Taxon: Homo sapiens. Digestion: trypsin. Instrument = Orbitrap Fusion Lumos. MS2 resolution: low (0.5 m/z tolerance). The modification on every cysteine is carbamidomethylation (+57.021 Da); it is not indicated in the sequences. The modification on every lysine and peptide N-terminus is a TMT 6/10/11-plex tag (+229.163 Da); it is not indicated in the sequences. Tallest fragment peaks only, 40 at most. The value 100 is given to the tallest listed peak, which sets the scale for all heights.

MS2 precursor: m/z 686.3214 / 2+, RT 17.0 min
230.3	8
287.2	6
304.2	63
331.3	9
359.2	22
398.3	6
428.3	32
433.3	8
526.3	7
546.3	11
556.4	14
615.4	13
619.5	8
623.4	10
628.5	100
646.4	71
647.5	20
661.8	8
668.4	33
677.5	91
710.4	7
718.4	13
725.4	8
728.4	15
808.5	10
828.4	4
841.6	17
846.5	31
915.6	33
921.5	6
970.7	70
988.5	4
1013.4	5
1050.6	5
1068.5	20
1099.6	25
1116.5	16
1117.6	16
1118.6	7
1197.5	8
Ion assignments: 677.5 [prec-H2O++] | 970.7 [b7-H3PO4] | 304.2 [y2] | 915.6 [y8-H3PO4] | 428.3 [b2-H3PO4] | 846.5 [y7] | 1099.6 [b8-H3PO4] | 359.2 [b1] | 1068.5 [b7] | 841.6 [b6-H3PO4] | 728.4 [b5-H3PO4] | 556.4 [b3-H3PO4] | 718.4 [y6] | 546.3 [y4] | 808.5 [b5-H2O] | 331.3 [a1] | 433.3 [y3] | 725.4 [b4] | 1197.5 [b8] | 526.3 [b2] | 287.2 [y2-NH3] | 921.5 [b6-H2O] | 1050.6 [b7-H2O] | 1013.4 [y8] | 828.4 [y7-H2O]
Candidate: ES[+79.9663]QATLEER
How sure: 0.99
PTMs: phosphorylation on S2
Chemical formula: C50[13C]4H92N14[15N]O24P
Precursor mass error: +0.0 ppm
Explained intensity: 62%
Backbone bonds with an ion: 8 of 8
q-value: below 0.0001
Source protein: Protein O-GlcNAcase (OGA, O60502)